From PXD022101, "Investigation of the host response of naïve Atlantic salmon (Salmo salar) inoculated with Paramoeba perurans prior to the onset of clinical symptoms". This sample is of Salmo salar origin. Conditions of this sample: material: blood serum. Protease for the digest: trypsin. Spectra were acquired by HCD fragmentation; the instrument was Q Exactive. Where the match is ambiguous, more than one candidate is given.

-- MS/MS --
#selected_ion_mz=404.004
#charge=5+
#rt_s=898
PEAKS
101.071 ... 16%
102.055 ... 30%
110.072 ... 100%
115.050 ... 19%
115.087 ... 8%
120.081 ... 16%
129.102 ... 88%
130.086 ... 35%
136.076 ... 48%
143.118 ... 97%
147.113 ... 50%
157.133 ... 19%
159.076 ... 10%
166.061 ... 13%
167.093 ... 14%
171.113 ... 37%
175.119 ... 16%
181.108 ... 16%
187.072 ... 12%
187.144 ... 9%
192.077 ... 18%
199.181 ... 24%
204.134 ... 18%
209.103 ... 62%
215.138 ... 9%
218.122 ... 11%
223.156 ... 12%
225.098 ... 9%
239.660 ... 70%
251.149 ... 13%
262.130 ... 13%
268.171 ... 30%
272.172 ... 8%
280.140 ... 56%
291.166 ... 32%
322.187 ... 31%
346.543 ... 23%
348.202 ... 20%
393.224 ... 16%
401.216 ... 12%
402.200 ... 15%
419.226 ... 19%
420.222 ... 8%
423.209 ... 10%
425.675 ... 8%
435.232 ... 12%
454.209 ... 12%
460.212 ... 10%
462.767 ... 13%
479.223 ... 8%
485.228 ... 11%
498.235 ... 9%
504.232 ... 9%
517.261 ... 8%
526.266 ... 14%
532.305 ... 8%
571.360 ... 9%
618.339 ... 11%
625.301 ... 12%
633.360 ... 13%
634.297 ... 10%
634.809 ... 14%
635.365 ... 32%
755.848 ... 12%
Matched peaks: 147.11 is y1 +K | 204.13 is y2 +G | 291.17 is y3 +S | 419.23 is y4 +Q | 532.31 is y5 +L | 633.36 is y6 +T | 526.27 is y9^2 +HSH(cam) | 634.30 is y11^2 +TD | 423.21 is y11^3 | 485.23 is y13^3 +GE | 755.85 is y14^2 +G | 504.23 is y14^3 | 625.30 is y17^3 +HLL | 280.14 is b3 +AAH | 393.22 is b4 +L | 129.10 is y1-H2O | 130.09 is y1-NH3 | 401.22 is y4-H2O | 402.20 is y4-NH3 | 517.26 is y9-H2O^2 | 262.13 is b3-H2O | 115.09 is a2 | 322.19 is AHL internal | 101.07 is immonium Q | 102.06 is immonium E | 110.07 is immonium H
Peptide candidates:
* AAHLLGGETDHSH(cam)TLQSGK, probability 0.35
* AAHLLGGETDH(cam)SHTLQSGK, probability 0.35
Localization is not certain.
Neutral mass: 2014.984 Da